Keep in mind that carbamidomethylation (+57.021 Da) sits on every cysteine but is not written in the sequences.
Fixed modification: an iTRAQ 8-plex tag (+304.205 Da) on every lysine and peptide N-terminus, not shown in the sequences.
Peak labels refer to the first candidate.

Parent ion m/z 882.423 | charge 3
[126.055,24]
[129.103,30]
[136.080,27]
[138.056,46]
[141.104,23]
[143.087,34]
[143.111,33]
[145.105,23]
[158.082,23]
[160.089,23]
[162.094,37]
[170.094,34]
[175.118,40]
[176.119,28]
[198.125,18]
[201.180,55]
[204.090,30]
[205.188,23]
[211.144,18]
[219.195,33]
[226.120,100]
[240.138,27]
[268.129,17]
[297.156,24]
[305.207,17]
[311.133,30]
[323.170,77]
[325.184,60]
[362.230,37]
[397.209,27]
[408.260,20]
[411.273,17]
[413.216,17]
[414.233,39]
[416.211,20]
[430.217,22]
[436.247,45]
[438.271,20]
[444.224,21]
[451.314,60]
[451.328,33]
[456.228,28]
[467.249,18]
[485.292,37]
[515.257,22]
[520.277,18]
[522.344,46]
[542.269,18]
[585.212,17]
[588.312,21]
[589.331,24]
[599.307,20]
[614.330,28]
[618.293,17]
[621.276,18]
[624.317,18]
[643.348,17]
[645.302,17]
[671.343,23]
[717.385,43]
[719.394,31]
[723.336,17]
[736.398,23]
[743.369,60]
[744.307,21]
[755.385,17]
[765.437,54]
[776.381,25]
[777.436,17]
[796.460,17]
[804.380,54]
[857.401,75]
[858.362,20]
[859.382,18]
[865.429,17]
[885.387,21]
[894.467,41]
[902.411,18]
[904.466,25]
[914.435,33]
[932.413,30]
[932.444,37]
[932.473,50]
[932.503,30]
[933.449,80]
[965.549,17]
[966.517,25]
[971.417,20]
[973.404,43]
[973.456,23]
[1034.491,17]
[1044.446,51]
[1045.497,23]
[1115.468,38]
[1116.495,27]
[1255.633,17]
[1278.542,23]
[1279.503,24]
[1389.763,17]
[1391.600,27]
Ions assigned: 175.118 is y1 | 362.230 is b1 | 397.209 is y4-NH3 | 485.292 is y5 | 614.330 is y6 | 717.385 is b4 | 743.369 is y7 | 857.401 is y16^2 | 904.466 is a6 | 914.435 is b6-H2O | 932.473 is b6 | 973.404 is y9 | 1044.446 is y10 | 1115.468 is y11 | 1278.542 is y12
Peptide: GPEESQPPQLYAADDEEAPAAR
Estimated probability: 0.90
Elemental formula: C106[13C]7H173N30[15N]O42
Monoisotopic mass: 2644.2560 Da
Bonds covered: 11 of 21
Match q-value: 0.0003
From protein: Exoribonuclease phosphorolytic domain-containing protein (EXOSC6, A0ABI7WDB1)
Order taken from the database: P2-E4, S5-Q6, P7-L10, A18-A21

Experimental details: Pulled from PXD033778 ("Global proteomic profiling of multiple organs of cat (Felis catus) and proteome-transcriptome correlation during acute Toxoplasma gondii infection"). The sample material stems from Felis catus. The sample: time: 7 days post-infection. The digestion used trypsin. Source instrument: TripleTOF 5600.